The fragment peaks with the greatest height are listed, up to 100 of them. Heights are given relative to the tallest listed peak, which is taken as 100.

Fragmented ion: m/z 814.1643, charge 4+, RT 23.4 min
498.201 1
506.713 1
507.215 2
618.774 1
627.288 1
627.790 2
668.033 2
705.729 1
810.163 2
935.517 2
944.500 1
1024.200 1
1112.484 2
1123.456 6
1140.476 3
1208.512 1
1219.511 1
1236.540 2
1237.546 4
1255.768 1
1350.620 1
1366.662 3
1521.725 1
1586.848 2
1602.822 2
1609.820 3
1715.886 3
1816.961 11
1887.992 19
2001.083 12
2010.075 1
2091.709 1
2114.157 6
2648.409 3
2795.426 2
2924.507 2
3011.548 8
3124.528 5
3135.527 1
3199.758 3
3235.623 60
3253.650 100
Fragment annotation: 498.201 is b9-NH3^2 | 506.713 is b9^2 | 618.774 is b11-NH3^2 | 627.288 is b11^2 | 944.500 is y17^2 | 1112.484 is a10 | 1123.456 is b10-NH3 | 1140.476 is b10 | 1236.540 is b11-NH3 | 1255.768 is y11 | 1366.662 is b12 | 1521.725 is b14-NH3 | 1715.886 is y15 | 1816.961 is y16 | 1887.992 is y17 | 2001.083 is y18 | 2114.157 is y19 | 2924.507 is y26 | 3011.548 is y27 | 3253.650 is parent
Candidate: QNSQM(+15.99)VHNGQIIATDSEEVREEIAVALKK
Probability correct: 90%
Modified residues: oxidation on M5
Elemental formula: C136H229N41O49S
Calculated mass: 3252.6409 Da
Explained intensity: 64%
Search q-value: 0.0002
Taxon: Homo sapiens
Stretches of unproven order: Q1-N2, Q4-G9, D15-E18, V19-K29

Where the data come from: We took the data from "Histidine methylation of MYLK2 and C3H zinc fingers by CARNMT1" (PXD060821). Organisms in this study: Caenorhabditis elegans and Homo sapiens. enzyme=trypsin. These spectra were measured on timsTOF Pro.